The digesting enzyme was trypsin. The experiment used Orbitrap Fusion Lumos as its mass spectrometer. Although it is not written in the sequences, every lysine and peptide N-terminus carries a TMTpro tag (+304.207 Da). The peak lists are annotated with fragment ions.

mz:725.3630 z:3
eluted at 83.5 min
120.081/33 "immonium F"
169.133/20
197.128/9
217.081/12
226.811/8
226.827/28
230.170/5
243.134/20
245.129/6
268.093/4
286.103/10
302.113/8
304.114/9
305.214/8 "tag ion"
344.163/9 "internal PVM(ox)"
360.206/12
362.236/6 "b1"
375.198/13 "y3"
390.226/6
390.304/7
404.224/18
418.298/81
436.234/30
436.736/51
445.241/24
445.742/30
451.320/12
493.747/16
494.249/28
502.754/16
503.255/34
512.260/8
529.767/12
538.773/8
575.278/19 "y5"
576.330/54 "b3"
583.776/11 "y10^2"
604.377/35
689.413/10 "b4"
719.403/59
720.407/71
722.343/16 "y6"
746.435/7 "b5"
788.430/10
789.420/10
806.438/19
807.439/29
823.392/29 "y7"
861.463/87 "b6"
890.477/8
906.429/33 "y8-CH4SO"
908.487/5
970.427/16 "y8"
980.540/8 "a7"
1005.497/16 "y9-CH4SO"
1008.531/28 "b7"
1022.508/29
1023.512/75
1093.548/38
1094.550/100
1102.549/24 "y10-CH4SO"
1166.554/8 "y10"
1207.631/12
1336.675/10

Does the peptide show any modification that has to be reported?
Yes, oxidation on M10.

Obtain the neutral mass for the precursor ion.
2173.067 Da, from (m/z − 1.00728) × 3.

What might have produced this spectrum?
  GVDLGDFPVM(ox)TFAEAER: 99%

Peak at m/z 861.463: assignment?
At m/z 861.463 the ion is b6, which denotes the first 6 residues (GVDLGD), charge 1+.

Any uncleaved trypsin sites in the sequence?
The peptide contains none.

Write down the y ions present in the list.
y3, y5, y6, y7, y8 and y10.

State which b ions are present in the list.
b1, b3, b4, b5, b6 and b7.